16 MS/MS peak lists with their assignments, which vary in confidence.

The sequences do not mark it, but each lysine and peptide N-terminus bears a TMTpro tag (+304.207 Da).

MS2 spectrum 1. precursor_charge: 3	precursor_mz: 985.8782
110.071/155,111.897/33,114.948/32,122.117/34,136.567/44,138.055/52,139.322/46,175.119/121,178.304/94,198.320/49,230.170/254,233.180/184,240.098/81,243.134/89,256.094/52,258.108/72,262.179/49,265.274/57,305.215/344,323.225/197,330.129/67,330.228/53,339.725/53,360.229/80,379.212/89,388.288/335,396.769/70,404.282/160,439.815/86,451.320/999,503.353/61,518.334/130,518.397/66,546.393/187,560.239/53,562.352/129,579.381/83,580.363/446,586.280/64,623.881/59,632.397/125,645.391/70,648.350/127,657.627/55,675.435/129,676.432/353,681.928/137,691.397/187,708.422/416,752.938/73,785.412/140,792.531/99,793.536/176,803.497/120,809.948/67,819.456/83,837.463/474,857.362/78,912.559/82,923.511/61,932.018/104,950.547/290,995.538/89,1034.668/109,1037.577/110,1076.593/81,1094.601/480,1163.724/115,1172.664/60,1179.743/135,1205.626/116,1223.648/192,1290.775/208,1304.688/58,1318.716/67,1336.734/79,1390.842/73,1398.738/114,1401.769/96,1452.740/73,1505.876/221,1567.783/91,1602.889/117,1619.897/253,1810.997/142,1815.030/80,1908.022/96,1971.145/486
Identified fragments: -
Peptide matches: unidentified
Neutral mass: 2954.613 Da

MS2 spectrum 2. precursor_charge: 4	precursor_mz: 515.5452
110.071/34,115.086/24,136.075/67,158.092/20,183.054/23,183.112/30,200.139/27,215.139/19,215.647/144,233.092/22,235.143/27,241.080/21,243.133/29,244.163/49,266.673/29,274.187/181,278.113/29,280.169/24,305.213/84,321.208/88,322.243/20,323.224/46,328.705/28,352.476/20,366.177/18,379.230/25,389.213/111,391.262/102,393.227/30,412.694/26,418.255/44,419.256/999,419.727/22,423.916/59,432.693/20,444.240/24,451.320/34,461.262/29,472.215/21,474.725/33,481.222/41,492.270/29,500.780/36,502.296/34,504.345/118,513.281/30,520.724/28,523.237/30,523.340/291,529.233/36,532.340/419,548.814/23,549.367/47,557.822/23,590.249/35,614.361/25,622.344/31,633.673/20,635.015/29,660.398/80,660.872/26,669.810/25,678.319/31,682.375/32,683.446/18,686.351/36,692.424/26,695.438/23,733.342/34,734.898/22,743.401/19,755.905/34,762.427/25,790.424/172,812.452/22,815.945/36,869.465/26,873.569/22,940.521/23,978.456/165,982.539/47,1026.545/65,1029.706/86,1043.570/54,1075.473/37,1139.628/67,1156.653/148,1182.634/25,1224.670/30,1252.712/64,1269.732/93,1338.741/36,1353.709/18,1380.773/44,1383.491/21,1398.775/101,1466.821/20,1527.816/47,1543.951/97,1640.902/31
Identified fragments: 215.647 (y3 2+ +VRR); 280.169 (y4 2+ +E); 1043.570 (y9); 1156.653 (y10 +L); 1269.732 (y11 +I); 423.916 (y11 3+); 1398.775 (y12 +E); 1527.816 (y13 +E); 1640.902 (y14 +I); 419.256 (b1 +N); 532.340 (b2 +I); 790.424 (b4 +EE); 158.092 (y1-NH3); 1026.545 (y9-NH3); 513.281 (y9-H2O 2+); 1139.628 (y10-NH3); 1252.712 (y11-NH3); 1380.773 (y12-H2O); 755.905 (y13-NH3 2+); 391.262 (a1); 504.345 (a2); 762.427 (a4); 215.139 (int. IE-CO); 243.133 (int. IE); 472.215 (int. RGEE); 305.213 (intact tag)
Peptide matches:
1. NIEEILAARGEEVRR	95%
Modifications: only the fixed ones
Calculated mass: 2058.1506 Da
Precursor error: +0.5 ppm
Matched intensity: 50%
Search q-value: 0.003
Neutral mass: 2058.152 Da
Residues the ladder does not order: A7-E11, V13-R15

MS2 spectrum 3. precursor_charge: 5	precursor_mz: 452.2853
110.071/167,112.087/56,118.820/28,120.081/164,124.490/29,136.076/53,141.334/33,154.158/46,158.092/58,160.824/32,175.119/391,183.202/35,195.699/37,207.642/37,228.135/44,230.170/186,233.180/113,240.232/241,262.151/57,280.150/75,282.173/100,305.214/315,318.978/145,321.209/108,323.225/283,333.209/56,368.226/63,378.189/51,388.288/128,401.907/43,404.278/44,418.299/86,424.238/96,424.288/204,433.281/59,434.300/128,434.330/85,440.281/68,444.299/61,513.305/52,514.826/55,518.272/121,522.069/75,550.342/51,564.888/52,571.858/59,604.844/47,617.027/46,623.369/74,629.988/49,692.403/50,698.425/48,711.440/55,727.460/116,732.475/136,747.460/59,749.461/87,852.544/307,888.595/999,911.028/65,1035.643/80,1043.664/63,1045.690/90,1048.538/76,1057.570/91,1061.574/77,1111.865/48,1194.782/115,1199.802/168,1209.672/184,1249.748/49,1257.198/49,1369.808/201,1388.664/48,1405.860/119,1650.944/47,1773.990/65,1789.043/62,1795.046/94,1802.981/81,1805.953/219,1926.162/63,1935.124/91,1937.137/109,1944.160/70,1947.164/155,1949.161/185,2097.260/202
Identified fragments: -
Peptide matches: none found
Neutral mass: 2256.390 Da

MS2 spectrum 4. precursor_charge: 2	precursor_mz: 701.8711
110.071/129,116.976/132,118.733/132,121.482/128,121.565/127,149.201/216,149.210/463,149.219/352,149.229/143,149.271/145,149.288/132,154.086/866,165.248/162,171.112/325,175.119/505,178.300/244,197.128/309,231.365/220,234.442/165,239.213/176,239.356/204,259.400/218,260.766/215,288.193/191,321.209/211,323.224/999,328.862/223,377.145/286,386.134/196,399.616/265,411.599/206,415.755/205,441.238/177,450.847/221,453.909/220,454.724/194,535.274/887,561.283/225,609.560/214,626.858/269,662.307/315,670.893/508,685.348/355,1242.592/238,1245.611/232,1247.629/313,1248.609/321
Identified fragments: -
Peptide matches: not identified
Neutral mass: 1401.728 Da

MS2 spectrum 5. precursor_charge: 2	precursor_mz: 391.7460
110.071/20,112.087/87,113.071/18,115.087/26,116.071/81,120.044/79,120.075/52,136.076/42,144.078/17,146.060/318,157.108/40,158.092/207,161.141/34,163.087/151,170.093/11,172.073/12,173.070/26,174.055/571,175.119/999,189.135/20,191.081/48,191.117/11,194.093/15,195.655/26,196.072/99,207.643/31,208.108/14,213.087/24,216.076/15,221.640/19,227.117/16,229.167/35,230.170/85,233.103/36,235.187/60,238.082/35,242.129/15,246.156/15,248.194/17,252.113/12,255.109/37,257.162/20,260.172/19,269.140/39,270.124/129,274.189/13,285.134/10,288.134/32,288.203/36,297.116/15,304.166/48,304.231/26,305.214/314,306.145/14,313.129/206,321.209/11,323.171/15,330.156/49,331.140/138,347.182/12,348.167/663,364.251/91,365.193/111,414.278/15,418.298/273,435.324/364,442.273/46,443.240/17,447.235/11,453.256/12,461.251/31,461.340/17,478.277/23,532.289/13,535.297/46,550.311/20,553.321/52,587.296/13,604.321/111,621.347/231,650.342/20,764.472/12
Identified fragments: -
Peptide matches: unassigned
Neutral mass: 781.477 Da

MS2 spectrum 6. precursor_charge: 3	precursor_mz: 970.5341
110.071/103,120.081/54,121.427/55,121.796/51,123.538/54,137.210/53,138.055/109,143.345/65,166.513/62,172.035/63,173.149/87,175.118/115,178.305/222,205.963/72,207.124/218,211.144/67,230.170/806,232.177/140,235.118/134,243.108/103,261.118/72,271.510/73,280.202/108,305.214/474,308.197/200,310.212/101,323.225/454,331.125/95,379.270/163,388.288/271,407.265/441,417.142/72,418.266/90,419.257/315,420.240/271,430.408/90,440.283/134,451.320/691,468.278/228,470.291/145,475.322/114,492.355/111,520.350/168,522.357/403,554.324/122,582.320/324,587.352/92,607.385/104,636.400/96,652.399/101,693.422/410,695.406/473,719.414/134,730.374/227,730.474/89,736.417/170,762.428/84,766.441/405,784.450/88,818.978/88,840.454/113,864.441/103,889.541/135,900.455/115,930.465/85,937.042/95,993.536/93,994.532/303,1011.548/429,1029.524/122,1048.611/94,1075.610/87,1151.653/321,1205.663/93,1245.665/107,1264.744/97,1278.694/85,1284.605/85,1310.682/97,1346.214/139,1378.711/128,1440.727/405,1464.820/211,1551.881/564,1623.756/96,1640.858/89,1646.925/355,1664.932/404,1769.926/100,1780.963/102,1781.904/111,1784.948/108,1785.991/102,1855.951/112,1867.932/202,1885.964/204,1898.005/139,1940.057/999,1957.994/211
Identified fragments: 261.118 (y2 +QN); 1011.548 (y10); 1245.665 (y12 +PH); 420.240 (b1 +D); 470.291 (b3 2+ +SK); 1151.653 (b5 +PD); 1264.744 (b6 +L); 1464.820 (b8 +EA); 1664.932 (b10 +SL); 243.108 (y2-H2O); 331.125 (y3-NH3); 993.536 (y10-H2O); 994.532 (y10-NH3); 1855.951 (y18-H2O); 1646.925 (b10-H2O); 308.197 (int. PPI); 310.212 (int. PIV); 407.265 (int. PPIV); 520.350 (int. PPIVL); 607.385 (int. PPIVLS); 110.071 (H immonium); 305.214 (intact tag)
Peptide matches:
1. DSKPDLEASLPHPPIVLSGSQN	90%
Modifications: only the fixed ones
Calculated mass: 2908.5791 Da
Precursor error: +0.5 ppm
Matched intensity: 26%
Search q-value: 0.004
Neutral mass: 2908.580 Da
Residues the ladder does not order: S2-K3, P4-D5, E7-A8, S9-L10, P11-H12, P13-S20, Q21-N22

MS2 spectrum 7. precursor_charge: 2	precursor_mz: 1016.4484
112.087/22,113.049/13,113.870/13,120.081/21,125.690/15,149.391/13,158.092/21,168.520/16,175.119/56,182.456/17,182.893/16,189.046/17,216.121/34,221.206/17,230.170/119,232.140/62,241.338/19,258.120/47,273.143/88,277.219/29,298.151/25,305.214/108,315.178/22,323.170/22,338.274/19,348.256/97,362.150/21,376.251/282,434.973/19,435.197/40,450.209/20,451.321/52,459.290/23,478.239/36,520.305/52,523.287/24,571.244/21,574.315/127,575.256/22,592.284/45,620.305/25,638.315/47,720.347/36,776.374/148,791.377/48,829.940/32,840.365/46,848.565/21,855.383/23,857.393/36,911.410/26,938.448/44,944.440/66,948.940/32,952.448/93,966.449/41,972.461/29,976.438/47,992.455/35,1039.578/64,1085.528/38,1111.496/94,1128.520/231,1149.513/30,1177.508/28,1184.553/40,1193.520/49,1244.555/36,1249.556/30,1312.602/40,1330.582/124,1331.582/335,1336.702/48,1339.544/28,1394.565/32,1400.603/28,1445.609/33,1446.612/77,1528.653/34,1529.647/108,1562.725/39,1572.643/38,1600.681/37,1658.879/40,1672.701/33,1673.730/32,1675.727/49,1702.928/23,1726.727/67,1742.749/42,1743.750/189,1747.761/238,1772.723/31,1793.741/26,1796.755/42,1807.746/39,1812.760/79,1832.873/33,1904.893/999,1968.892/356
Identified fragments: -
Peptide matches: unknown
Neutral mass: 2030.882 Da

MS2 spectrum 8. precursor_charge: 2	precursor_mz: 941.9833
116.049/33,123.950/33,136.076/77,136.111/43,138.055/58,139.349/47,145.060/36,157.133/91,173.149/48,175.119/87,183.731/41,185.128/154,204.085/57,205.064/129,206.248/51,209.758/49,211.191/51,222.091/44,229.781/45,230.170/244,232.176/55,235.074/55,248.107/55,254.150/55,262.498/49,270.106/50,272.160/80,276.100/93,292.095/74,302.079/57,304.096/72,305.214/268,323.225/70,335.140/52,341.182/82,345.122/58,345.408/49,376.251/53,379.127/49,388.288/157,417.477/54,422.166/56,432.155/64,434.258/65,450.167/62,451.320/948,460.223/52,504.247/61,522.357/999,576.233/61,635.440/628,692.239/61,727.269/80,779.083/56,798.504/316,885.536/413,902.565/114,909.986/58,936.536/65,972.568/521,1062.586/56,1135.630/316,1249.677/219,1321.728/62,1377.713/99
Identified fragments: -
Peptide matches: none found
Neutral mass: 1881.952 Da

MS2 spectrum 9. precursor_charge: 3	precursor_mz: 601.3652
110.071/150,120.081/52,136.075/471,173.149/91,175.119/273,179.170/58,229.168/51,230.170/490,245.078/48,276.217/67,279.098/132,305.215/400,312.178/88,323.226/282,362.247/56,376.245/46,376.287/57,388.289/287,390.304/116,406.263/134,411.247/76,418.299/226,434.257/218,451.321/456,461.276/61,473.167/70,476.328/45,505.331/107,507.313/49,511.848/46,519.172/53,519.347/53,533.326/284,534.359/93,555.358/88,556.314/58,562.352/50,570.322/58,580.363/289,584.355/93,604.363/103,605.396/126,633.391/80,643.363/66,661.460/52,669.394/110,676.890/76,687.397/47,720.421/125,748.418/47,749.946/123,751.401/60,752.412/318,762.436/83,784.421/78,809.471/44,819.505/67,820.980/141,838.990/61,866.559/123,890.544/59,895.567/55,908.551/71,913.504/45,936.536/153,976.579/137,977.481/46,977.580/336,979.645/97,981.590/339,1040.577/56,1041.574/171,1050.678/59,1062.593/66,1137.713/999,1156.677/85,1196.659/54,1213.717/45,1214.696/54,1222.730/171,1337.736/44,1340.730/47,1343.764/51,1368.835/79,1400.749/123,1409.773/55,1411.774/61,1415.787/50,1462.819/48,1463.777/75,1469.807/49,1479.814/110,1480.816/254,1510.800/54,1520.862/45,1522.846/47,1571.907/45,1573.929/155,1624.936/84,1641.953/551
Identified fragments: 451.321 (y1 +K); 580.363 (y2 +E); 752.412 (y4 +GD); 936.536 (y6 +LA); 1368.835 (y7 +K); 434.257 (b1 +E); 866.559 (b2 +K); 979.645 (b3 +L); 1050.678 (b4 +A); 1222.730 (b6 +GD); 562.352 (y2-H2O); 406.263 (a1); 305.215 (intact tag)
Peptide matches:
1. EKLAGDEK	70%
Neutral mass: 1801.074 Da

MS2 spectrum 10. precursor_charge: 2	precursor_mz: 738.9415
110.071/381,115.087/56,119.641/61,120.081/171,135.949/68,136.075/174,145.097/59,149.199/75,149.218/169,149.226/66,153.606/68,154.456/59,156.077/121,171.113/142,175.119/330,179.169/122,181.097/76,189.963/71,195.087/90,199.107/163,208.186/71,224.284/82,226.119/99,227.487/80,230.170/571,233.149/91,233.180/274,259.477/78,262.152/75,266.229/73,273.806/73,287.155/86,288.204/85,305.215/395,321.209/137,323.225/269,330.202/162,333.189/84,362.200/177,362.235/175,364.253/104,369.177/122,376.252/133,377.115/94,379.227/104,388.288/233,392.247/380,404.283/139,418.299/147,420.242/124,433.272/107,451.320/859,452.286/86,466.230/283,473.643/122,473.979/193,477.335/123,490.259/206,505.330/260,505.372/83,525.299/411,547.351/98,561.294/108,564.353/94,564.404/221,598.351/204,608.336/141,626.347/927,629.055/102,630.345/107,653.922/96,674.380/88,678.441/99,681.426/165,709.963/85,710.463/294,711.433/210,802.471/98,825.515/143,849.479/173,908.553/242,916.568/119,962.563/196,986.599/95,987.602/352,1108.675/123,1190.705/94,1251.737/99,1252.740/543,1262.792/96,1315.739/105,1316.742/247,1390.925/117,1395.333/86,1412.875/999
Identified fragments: 451.320 (y1 +K); 564.404 (y2 +L); 678.441 (y3 +N); 825.515 (y4 +F); 392.247 (b1 +S); 505.330 (b2 +I); 908.553 (y5-CH4SO); 849.479 (b5-CH4SO); 962.563 (b6-CH4SO); 364.253 (a1); 477.335 (a2); 120.081 (F immonium); 305.215 (intact tag)
Peptide matches:
1. SIM[+15.9949]FNLK	40%
2. SLM[+15.9949]FNLK	40%
The I/L forms fit the peaks equally well.
Neutral mass: 1475.868 Da

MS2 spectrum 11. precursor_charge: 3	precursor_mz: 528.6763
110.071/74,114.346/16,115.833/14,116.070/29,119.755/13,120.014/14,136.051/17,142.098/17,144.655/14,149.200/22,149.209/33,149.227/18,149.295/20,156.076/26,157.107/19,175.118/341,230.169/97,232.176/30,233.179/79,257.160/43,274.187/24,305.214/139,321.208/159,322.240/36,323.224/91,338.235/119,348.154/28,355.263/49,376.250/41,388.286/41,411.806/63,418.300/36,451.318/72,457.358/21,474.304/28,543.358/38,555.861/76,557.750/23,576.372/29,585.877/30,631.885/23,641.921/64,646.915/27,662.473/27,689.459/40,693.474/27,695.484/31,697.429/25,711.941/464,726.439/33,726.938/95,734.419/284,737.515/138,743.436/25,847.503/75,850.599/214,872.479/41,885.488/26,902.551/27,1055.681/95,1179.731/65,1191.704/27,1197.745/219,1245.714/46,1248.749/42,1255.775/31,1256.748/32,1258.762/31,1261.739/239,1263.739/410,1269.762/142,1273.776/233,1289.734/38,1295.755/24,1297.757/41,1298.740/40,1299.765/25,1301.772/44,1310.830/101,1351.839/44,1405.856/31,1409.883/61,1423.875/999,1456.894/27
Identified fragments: 175.118 (y1 +R); 274.187 (y2 +V); 474.304 (y4 +SI); 734.419 (y6 +PY); 847.503 (y7 +I); 737.515 (b1 +K); 850.599 (b2 +I); 555.861 (b4 2+ +PY); 1197.745 (b5 +S); 1310.830 (b6 +I); 157.107 (y1-H2O); 257.160 (y2-NH3); 1179.731 (b5-H2O); 646.915 (b6-H2O 2+); 348.154 (int. PYS); 305.214 (intact tag)
Peptide matches:
1. KIPYSIVR	85%
Modifications: only the fixed ones
Calculated mass: 1583.0056 Da
Precursor error: +0.9 ppm
Matched intensity: 27%
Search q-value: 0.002
Neutral mass: 1583.007 Da
Residues the ladder does not order: P3-Y4

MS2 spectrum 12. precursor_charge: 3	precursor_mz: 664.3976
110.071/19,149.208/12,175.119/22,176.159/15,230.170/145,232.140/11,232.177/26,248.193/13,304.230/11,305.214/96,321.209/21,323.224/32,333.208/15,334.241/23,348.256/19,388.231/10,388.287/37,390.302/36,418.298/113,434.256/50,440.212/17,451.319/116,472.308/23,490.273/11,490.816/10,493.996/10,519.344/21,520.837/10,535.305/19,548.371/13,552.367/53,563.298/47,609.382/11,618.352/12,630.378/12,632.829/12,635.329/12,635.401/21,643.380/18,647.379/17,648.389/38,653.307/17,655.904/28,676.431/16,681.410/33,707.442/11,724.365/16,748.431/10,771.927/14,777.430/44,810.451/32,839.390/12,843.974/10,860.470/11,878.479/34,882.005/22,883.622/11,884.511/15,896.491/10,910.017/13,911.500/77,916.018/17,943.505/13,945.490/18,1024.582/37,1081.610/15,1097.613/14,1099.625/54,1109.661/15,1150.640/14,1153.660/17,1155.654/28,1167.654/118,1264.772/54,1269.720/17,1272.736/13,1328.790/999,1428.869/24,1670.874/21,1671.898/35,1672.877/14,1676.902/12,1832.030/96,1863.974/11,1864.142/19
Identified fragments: -
Peptide matches: none found
Neutral mass: 1990.171 Da

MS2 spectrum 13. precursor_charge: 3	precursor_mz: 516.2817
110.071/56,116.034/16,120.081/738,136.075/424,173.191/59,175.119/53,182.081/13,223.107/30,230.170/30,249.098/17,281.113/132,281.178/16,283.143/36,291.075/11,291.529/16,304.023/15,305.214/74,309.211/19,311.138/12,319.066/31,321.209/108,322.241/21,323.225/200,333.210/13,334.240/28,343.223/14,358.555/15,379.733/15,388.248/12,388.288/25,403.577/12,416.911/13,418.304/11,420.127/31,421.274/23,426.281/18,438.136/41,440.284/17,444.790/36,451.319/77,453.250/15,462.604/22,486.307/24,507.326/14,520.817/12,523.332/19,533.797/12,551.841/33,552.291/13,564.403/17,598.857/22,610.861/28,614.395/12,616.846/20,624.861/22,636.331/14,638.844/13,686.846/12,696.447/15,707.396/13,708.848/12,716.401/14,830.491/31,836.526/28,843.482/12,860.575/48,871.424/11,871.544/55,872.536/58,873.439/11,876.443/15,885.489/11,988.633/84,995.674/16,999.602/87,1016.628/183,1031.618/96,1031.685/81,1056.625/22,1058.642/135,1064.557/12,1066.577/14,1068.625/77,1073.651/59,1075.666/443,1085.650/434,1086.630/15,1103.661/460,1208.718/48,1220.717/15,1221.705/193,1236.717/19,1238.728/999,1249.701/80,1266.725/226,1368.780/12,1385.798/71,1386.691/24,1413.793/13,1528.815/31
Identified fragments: 281.113 (y2 +FD); 309.211 (b2 2+ +RR); 388.248 (b4 2+ +GT); 444.790 (b5 2+ +L); 1016.628 (b6 +Q); 1103.661 (b7 +S); 1266.725 (b8 +Y); 1413.793 (b9 +F); 707.396 (b9 2+); 116.034 (y1-H2O); 379.733 (b4-NH3 2+); 871.544 (b5-NH3); 999.602 (b6-NH3); 1085.650 (b7-H2O); 1086.630 (b7-NH3); 1249.701 (b8-NH3); 624.861 (b8-H2O 2+); 988.633 (a6); 1075.666 (a7); 1238.728 (a8); 1385.798 (a9); 283.143 (int. YF-CO); 311.138 (int. YF); 120.081 (F immonium); 136.075 (Y immonium); 305.214 (intact tag)
Peptide matches:
1. RRGTLQSYFD	80%
Neutral mass: 1545.823 Da

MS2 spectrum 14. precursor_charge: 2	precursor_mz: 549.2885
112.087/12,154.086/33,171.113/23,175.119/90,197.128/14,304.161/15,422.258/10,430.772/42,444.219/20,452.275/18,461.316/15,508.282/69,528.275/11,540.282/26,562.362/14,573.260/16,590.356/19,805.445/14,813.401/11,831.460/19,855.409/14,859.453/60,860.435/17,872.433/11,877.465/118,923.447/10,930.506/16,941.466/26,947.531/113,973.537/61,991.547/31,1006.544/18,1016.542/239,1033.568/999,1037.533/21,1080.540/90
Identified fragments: -
Peptide matches: unassigned
Neutral mass: 1096.562 Da

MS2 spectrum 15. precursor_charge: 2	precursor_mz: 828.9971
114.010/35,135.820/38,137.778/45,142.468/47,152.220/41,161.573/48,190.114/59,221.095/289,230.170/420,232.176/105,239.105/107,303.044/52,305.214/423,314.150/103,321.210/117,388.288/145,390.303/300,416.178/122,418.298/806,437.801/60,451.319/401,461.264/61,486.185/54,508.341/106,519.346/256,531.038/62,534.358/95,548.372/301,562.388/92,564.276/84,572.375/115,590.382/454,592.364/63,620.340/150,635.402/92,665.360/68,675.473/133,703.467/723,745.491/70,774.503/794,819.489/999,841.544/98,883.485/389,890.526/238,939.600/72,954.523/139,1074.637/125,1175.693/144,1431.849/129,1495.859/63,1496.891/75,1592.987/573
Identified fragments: -
Peptide matches: unknown
Neutral mass: 1655.980 Da

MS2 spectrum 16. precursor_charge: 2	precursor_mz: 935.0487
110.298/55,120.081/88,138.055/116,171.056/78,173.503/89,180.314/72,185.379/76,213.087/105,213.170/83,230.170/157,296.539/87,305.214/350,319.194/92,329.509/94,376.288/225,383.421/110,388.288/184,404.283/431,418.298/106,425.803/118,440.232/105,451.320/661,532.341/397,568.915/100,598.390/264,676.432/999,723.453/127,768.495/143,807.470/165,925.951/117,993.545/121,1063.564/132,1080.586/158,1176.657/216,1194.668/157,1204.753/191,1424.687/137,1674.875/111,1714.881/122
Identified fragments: 451.320 (y1 +K); 676.432 (y3 +PQ); 404.283 (b1 +V); 532.341 (b2 +Q); 807.470 (b5 +AFG); 993.545 (b6 +W); 1080.586 (b7 +S); 1063.564 (b7-NH3); 376.288 (a1); 120.081 (F immonium); 305.214 (intact tag)
Peptide matches:
1. VQAFGWSLPQK	90%
Modifications: only the fixed ones
Calculated mass: 1868.0805 Da
Precursor error: +1.2 ppm
Matched intensity: 52%
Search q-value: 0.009
Neutral mass: 1868.083 Da
Residues the ladder does not order: A3-G5, P9-Q10

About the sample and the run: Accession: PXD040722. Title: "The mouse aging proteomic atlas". The sample is from Mus musculus. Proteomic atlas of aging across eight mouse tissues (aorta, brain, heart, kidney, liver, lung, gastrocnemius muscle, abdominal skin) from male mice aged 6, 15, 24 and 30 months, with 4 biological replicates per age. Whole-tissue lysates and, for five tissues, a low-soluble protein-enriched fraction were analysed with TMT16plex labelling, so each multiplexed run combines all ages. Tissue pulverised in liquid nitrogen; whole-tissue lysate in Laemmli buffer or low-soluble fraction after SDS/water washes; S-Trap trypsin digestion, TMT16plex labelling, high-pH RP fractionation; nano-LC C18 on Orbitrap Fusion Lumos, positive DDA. Enzyme: trypsin. Run on Orbitrap Fusion Lumos.